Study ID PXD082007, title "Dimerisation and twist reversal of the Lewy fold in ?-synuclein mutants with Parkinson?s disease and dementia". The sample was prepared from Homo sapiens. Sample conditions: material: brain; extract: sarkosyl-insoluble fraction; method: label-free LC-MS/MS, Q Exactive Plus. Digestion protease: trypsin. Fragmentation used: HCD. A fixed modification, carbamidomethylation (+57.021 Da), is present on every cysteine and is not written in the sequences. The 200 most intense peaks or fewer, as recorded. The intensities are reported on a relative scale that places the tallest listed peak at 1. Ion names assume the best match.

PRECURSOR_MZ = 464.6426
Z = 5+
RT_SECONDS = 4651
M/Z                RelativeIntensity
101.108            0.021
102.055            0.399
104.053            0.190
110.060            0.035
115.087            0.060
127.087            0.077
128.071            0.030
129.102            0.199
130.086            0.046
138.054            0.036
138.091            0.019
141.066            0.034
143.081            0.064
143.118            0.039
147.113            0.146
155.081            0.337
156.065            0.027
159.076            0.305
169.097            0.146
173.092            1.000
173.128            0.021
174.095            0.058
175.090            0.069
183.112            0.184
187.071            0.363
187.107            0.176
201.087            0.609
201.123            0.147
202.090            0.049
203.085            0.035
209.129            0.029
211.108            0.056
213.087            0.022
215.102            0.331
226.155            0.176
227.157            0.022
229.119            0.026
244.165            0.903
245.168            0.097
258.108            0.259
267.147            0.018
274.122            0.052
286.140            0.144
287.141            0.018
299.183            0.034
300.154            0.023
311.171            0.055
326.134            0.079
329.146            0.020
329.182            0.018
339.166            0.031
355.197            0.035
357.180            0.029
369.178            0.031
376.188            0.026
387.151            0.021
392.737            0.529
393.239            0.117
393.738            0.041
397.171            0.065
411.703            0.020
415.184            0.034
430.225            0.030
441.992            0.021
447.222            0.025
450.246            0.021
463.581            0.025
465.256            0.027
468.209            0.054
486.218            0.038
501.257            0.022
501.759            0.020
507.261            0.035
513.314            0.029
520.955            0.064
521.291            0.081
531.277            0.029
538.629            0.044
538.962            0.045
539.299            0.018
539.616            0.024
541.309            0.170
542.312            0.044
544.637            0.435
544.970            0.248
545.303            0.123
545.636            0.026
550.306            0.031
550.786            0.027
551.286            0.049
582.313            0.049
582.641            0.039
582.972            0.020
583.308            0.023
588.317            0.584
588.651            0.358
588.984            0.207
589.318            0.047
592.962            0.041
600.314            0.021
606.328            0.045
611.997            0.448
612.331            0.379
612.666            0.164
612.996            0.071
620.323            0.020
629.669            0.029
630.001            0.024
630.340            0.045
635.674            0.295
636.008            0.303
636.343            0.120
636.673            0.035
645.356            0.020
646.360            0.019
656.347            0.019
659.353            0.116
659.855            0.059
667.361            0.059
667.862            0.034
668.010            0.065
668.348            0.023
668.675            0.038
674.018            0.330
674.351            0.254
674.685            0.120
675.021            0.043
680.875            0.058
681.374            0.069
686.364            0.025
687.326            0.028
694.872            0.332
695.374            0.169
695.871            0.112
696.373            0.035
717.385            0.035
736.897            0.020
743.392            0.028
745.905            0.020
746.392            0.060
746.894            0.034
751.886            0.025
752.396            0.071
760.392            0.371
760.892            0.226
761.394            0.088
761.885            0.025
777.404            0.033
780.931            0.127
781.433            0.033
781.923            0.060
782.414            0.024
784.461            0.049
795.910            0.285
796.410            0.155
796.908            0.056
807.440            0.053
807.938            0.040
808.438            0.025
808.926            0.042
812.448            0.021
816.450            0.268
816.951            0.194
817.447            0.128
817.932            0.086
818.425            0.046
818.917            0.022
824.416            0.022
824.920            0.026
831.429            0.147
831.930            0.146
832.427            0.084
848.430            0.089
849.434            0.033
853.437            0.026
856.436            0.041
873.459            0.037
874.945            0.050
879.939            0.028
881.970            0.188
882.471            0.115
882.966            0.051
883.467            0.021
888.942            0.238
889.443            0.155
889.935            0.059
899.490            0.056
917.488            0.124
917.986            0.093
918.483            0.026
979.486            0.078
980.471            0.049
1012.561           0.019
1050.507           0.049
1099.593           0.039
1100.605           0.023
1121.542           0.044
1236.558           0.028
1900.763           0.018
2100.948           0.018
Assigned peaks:
147.113  y1 +K
244.165  y2 +P
187.107  y3^2 +E
784.461  y7
392.737  y7^2
899.490  y8 +D
450.246  y8^2
1099.593  y10 +SI
550.306  y10^2
667.361  y12^2 +PH
780.931  y14^2 +AR
520.955  y14^3
816.450  y15^2 +A
544.637  y15^3
881.970  y16^2 +M
588.317  y16^3
917.488  y17^2 +A
611.997  y17^3
635.674  y18^3 +A
674.018  y19^3 +D
201.087  b2 +AE
300.154  b3 +V
415.184  b4 +D
486.218  b5 +A
129.102  y1-18
130.086  y1-17
226.155  y2-18
355.197  y3-18
541.309  y10-18^2
736.897  y13-17^2
807.440  y15-18^2
873.459  y16-17^2
397.171  b4-18
468.209  b5-18
173.092  a2
115.087  int. AA-28
143.081  int. AA
159.076  int. DA-28
173.128  int. SI-28
175.090  int. AM-28
183.112  int. SI-18
187.071  int. DA
201.123  int. SI
203.085  int. AM
211.108  int. EV-18
215.102  int. VD
229.119  int. EV
258.108  int. DAA
274.122  int. AAM
286.140  int. VDA
299.183  int. AAR
430.225  int. MAAR
101.108  imm(K)
102.055  imm(E)
104.053  imm(M)
174.095  a2 M+1
202.090  b2 M+1
227.157  y2-18 M+1
245.168  y2 M+1
287.141  int. VDA M+1
393.239  y7^2 M+1
393.738  y7^2 M+2
521.291  y14^3 M+1
544.970  y15^3 M+1
545.303  y15^3 M+2
545.636  y15^3 M+3
588.651  y16^3 M+1
588.984  y16^3 M+2
589.318  y16^3 M+3
612.331  y17^3 M+1
612.666  y17^3 M+2
612.996  y17^3 M+3
636.008  y18^3 M+1
636.343  y18^3 M+2
636.673  y18^3 M+3
667.862  y12^2 M+1
674.351  y19^3 M+1
674.685  y19^3 M+2
675.021  y19^3 M+3
781.433  y14^2 M+1
807.938  y15-18^2 M+1
808.438  y15-18^2 M+2
816.951  y15^2 M+1
817.447  y15^2 M+2
882.471  y16^2 M+1
882.966  y16^2 M+2
883.467  y16^2 M+3
917.986  y17^2 M+1
918.483  y17^2 M+2
1100.605  y10 M+1
Potential peptides:
1. AEVDAAMAARPHSIDGRVVEPK (very high, 99%)
PTMs: none
Elemental formula: C98H163N31O32S
Monoisotopic mass: 2318.1801 Da
Intensity explained: 68%
Backbone bonds with an ion: 14 of 21
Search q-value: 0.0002
Precursor neutral mass: 2318.177 Da
Termini: one end was not made by the enzyme
Residues whose order the peaks leave open: A1-E2, A9-R10, P11-H12, S13-I14, G16-V19